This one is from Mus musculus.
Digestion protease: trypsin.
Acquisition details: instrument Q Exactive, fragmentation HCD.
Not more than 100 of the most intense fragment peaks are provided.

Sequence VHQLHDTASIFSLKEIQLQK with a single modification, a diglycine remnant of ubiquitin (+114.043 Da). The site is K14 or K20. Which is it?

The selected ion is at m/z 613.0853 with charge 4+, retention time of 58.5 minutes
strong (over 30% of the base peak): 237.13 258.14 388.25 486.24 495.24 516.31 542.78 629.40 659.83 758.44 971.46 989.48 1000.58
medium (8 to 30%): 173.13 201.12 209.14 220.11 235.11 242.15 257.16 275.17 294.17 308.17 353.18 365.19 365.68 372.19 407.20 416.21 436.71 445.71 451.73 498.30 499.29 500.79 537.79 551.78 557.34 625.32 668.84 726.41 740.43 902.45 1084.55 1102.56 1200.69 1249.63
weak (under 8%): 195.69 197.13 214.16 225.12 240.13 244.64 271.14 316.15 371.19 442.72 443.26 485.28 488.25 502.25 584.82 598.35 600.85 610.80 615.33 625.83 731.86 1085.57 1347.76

A fit to y3 at 388.25, y5 at 629.40 and y6 at 758.44 is obtained with K14 and not with K20. The modified site is K14, giving VHQLHDTASIFSLK[GG]EIQLQK.

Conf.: firm
Labelled peaks:
275.17	y2
388.25	y3
516.31	y4
629.40	y5
758.44	y6
1000.58	y7
500.79	y7^2
557.34	y8^2
1200.69	y9
600.85	y9^2
1347.76	y10
237.13	b2
365.19	b3
615.33	b5
308.17	b5^2
365.68	b6^2
416.21	b7^2
902.45	b8
451.73	b8^2
989.48	b9
495.24	b9^2
1102.56	b10
551.78	b10^2
1249.63	b11
625.32	b11^2
668.84	b12^2
257.16	y2-H2O
258.14	y2-NH3
498.30	y4-H2O
499.29	y4-NH3
740.43	y6-H2O
407.20	b7-H2O^2
442.72	b8-H2O^2
971.46	b9-H2O
486.24	b9-H2O^2
1084.55	b10-H2O
542.78	b10-H2O^2
659.83	b12-H2O^2
209.14	a2
173.13	int. SI-CO
201.12	int. SI
214.16	int. QL-CO
235.11	int. FS
242.15	int. QL
353.18	int. EIQ-H2O
371.19	int. EIQ
372.19	int. K[GG]E
443.26	int. SLK[GG]